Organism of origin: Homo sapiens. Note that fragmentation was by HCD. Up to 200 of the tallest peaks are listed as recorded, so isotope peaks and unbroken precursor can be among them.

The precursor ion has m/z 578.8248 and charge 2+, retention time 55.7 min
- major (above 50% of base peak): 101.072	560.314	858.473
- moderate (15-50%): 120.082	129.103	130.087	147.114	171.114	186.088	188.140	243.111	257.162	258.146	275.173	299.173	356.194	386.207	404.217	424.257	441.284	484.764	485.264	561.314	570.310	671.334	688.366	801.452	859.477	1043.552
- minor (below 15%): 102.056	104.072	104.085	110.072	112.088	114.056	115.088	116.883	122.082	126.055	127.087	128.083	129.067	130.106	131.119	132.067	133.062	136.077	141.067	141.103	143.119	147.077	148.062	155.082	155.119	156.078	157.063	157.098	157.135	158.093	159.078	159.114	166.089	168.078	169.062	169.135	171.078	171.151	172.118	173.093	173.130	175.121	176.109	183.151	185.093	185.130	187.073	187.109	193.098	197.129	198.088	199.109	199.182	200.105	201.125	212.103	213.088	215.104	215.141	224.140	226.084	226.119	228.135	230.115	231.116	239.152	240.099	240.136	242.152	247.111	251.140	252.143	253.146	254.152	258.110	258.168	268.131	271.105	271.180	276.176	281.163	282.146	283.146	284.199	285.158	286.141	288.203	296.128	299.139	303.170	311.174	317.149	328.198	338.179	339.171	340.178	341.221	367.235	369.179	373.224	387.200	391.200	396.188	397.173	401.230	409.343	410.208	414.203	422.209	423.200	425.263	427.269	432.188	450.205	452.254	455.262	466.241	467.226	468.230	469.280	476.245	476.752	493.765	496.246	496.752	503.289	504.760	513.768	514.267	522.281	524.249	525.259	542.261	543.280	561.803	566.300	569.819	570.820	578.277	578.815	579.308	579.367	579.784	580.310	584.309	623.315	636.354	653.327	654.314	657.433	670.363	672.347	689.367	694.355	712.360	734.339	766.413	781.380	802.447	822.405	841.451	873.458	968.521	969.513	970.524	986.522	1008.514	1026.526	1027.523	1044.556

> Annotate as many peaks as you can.
y1 (147.11), y2 (275.17), y3 (404.22), y4 (503.29), y6 (688.37), y7 (801.45), y7^2 (401.23), y8 (858.47), y9^2 (493.77), y10 (1043.55), y10^2 (522.28), b2 (171.11), b3 (299.17), b4 (356.19), b5 (469.28), y1-H2O (129.10), y1-NH3 (130.09), y2-H2O (257.16), y2-NH3 (258.15), y3-H2O (386.21), y5-NH3 (543.28), y6-NH3 (671.33), y8-NH3 (841.45), y9-H2O (968.52), y9-NH3 (969.51), y9-H2O^2 (484.76), y10-NH3 (1026.53), y10-NH3^2 (513.77), b3-H2O (281.16), b3-NH3 (282.15), b4-NH3 (339.17), b5-NH3 (452.25), b7-H2O (636.35), a2 (143.12), a3 (271.18), a4 (328.20), a5 (441.28), precursor-H2O^2 (569.82), precursor-NH3^2 (570.31), int(GV) (157.10), int(GQ-CO) (158.09), int(GQ) (186.09), int(EQ-CO) (230.12), int(EQ-H2O) (240.10), int(LQ) (242.15), int(GQG) (243.11), int(EQ) (258.11), int(GVE-H2O) (268.13), int(QGV) (285.16), int(GVE) (286.14), int(QGVE) (414.20), imm(Q) (101.07), imm(E) (102.06), y1-H2O 13C (130.11), b2 13C (172.12), int(EQ-CO) 13C (231.12), y2-H2O 13C (258.17), y2 13C (276.18), y9-H2O^2 13C (485.26), y10-NH3^2 13C (514.27), y6 13C (689.37), y8 13C (859.48), y9-NH3 13C (970.52), y10-NH3 13C (1027.52), y10 13C (1044.56)

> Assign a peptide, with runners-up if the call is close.
LGQGLQGVEQK
ID confidence: very high